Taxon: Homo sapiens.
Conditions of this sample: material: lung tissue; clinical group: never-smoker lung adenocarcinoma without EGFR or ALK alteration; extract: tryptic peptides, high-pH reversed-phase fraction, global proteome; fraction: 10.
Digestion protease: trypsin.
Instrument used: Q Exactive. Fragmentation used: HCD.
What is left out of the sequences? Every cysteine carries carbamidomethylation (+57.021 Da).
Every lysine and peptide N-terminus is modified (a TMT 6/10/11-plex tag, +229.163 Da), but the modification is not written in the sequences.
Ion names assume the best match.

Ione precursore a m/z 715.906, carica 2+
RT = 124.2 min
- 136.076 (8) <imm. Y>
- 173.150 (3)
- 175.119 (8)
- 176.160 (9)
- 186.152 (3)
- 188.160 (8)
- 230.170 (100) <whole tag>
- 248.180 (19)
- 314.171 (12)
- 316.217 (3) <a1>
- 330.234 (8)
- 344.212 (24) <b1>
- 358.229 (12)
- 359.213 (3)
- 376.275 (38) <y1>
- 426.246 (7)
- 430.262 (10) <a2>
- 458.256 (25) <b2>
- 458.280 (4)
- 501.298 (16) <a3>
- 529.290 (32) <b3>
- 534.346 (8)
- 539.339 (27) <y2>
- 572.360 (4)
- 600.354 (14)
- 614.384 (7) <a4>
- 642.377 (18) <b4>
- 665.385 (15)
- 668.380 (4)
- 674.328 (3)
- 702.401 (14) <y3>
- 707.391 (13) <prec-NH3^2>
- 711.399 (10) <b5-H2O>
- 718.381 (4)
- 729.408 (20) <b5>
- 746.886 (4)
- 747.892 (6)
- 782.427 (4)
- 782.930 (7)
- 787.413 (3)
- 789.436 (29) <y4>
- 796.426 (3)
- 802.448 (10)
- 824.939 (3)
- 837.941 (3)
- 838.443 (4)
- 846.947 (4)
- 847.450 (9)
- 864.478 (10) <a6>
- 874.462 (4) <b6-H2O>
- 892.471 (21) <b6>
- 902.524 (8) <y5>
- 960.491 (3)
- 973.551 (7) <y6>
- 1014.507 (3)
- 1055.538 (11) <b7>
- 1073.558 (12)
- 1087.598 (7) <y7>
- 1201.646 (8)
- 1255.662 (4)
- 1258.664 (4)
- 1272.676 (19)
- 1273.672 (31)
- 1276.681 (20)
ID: NNALSYYK
Chance of being right: 0.99
PTMs: only the fixed ones
Intensity explained: 60%
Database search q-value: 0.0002
Protein: Ceramide transfer protein (CERT1, Q9Y5P4)
Neutral mass: 1429.797 Da